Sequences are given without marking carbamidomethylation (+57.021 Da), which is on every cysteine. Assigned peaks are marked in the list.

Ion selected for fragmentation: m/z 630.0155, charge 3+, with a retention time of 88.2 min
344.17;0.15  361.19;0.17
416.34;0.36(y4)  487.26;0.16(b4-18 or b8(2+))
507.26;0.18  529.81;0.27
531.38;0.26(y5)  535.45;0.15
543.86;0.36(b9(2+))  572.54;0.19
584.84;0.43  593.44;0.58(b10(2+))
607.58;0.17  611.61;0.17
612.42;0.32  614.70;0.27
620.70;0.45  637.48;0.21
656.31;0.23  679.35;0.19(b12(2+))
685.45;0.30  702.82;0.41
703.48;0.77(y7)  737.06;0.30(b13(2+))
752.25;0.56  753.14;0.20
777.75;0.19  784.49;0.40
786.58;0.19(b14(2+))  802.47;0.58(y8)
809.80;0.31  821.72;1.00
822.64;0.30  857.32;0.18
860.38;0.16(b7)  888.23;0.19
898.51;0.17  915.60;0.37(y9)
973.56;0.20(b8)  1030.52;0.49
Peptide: FKNDQINILVATDVAAR (prob. 99%)
Modified residues: none
Elemental formula: C83H138N24O26
Calculated monoisotopic mass: 1887.0214 Da
Matched intensity: 36%
Residues the ladder does not order: F1-N7, A11-T12, A15-R17

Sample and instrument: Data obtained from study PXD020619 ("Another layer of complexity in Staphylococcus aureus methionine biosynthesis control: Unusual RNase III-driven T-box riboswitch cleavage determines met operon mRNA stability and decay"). Material from Staphylococcus aureus subsp. aureus str. Newman was analysed. Conditions of this sample: strain: Newman; material: cells; medium: chemically defined medium without methionine; treatment: methionine addition after methionine deprivation; dose: 10 mM methionine; time: 240 min after methionine addition; method: Orbitrap Elite, label-free. Protease used: trypsin. Note that fragmentation was by CID. Low-resolution MS/MS; allow 0.5 m/z on fragment masses.